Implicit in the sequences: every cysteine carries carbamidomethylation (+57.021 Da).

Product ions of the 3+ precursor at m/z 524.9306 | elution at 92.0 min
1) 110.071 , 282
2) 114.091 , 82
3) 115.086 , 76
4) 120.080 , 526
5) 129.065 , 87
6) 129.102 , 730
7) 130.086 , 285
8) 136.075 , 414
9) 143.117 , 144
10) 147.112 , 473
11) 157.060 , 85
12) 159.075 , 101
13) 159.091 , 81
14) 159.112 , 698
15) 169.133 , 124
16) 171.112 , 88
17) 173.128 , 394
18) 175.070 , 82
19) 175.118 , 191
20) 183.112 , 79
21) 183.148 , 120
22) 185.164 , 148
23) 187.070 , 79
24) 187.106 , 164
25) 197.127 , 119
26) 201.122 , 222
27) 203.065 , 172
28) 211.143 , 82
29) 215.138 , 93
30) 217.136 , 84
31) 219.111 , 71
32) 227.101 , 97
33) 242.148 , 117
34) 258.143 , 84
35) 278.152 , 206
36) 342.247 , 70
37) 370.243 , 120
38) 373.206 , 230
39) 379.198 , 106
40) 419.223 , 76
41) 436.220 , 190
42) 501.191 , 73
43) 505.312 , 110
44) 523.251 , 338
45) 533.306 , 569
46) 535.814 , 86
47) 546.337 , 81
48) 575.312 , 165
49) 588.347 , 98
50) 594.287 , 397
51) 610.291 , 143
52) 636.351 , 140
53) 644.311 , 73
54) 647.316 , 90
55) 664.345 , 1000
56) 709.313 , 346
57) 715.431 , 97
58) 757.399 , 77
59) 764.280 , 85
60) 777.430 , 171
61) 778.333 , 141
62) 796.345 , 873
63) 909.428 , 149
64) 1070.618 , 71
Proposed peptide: KGALYMISDASGTMK
Confidence: 99%
Cleavages seen: 11 of 14
Protein: Scinderin like b (scinlb, A0A671XT38)
Protein positions: 294-308
Protein's organism: Sparus aurata
Measured neutral mass: 1571.770 Da
Annotation:
b3-H2O++	120.080
int. GA	129.065
y1-H2O	129.102
y1-NH3	130.086
Imm-Y	136.075
y1	147.112
int. AS	159.075
int. IS-CO	173.128
int. SD-CO	175.070
int. IS-H2O	183.112
int. DA	187.070
int. IS	201.122
int. SD	203.065
int. GAL	242.148
y2	278.152
a4	342.247
b4	370.243
y3	379.198
y4	436.220
a5	505.312
y5	523.251
b5	533.306
y6	594.287
a6	636.351
b6-NH3	647.316
b6	664.345
y7	709.313
b7	777.430
y8-H2O	778.333
y8	796.345
y9	909.428

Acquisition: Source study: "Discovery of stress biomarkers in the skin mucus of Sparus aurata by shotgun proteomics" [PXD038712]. Sample source (organism): Sparus aurata. Conditions of this sample: material: skin mucus; treatment: hypoxia. Protease used: trypsin. The instrument in this experiment was Q Exactive.